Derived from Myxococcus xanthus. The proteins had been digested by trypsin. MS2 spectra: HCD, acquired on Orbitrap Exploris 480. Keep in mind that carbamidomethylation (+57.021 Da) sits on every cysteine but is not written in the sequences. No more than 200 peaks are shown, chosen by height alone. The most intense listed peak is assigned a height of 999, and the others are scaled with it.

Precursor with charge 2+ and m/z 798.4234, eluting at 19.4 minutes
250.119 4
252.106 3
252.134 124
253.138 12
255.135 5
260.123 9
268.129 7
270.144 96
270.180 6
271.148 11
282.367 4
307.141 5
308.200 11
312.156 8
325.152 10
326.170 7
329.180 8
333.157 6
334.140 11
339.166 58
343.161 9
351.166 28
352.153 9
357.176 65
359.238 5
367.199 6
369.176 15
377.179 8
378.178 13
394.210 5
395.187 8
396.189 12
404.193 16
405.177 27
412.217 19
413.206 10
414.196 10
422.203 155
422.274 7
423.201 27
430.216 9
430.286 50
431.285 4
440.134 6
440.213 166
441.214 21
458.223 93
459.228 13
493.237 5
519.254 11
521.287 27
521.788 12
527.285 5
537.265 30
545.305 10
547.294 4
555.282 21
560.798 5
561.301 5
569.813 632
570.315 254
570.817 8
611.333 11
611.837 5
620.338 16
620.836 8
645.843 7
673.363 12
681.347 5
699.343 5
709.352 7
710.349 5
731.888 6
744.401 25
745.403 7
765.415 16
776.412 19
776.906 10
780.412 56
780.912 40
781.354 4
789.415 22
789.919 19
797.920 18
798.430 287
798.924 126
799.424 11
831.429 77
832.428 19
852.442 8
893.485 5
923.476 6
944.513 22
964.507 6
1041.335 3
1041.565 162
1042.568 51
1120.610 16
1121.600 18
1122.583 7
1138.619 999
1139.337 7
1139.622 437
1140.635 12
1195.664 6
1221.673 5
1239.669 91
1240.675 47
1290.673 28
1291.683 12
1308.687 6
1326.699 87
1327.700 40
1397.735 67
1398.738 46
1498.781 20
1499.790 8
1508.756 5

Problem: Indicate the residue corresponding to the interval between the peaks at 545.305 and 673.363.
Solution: The gap amounts to 128.058; the matching residue is glutamine (Q) at residue mass 128.059.

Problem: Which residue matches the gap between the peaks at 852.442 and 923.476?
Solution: The step is 71.034; alanine (A) has residue mass 71.037 and matches it.

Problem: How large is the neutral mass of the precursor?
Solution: Mass (neutral) 1594.832 Da, computed as (m/z − 1.00728) × 2.

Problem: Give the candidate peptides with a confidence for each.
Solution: PTASTPPISAQDALAR
Conf.: very high

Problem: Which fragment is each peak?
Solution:
y11 1138.619
y11^2 569.813
y11 13C 1139.622
y11^2 13C 570.315
b5-18 440.213
y10 1041.565
b3-18 252.134
b3 270.144
b5 458.223
y12 1239.669
y13 1326.699
y8 831.429
y14 1397.735
b4 357.176
b4-18 339.166
y10 13C 1042.568
y12 13C 1240.675
y14 13C 1398.738
y13 13C 1327.700
b6-18 537.265
y10^2 521.287
y7 744.401
precursor-18^2 789.415
y9 944.513
b5-18 13C 441.214
b6 555.282
y15 1498.781
y8 13C 832.428
precursor-18^2 13C 789.919
y11-17 1121.600
b8 765.415
y12^2 620.338
y11-18 1120.610
b5 13C 459.228
y6 673.363
b3-18 13C 253.138
y10^2 13C 521.788
y12-18^2 611.333
b3 13C 271.148
y5 545.305
internal TAS 260.123
y15 13C 1499.790
y12^2 13C 620.836
y11^2 13C2 570.817
a4 329.180
b9 852.442
y7 13C 745.403
y13-18 1308.687
b10 923.476
a6 527.285
y12-18^2 13C 611.837
y3 359.238
y11-17^2 561.301